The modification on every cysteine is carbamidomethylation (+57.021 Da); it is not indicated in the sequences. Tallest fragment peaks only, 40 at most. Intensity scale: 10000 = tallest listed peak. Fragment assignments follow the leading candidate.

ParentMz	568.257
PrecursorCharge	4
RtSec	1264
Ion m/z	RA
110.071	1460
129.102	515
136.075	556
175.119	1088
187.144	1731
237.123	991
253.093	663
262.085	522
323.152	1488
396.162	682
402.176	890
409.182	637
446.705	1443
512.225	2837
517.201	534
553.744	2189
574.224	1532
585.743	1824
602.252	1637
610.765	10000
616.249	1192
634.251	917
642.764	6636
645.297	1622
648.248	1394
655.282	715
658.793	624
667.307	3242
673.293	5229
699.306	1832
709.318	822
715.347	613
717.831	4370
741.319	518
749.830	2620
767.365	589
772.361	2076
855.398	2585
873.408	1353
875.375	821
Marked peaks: y1 175.119 | y7++ 446.705 | y8++ 512.225 | y9++ 585.743 | y10++ 642.764 | y11++ 699.306 | y12++ 749.830 | b3 402.176 | b4 517.201 | b5 574.224 | b6 673.293 | b7 772.361 | b8 873.408 | y6-NH3 715.347 | y7-NH3 875.375 | y9-CH4SO++ 553.744 | y10-CH4SO++ 610.765 | y10-NH3++ 634.251 | y11-CH4SO++ 667.307 | y12-CH4SO++ 717.831 | y12-NH3++ 741.319 | b6-H2O 655.282 | b8-H2O 855.398 | a2 237.123 | a6 645.297 | HD internal 253.093 | NM[+15.9949] internal 262.085 | HDGV internal 409.182 | H immonium 110.071 | Y immonium 136.075
Top hit: TYHDGVVTINM[+15.9949]MCAESNRR
Reliability: 0.90
Close rivals: TYHDGVVTINMM[+15.9949]CAESNRR (prob. 0.05)
The doubt is over which residue is modified.
Mods: oxidation on M11
Formula: C91H148N30O32S3
Share of listed intensity explained: 85%
Bond coverage: 11 of 18
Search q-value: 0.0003

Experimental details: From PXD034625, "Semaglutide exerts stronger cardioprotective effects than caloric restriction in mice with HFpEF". Derived from Mus musculus. Sample conditions: material: blood plasma. Proteins were cut into peptides with trypsin. Fragmentation was done with HCD.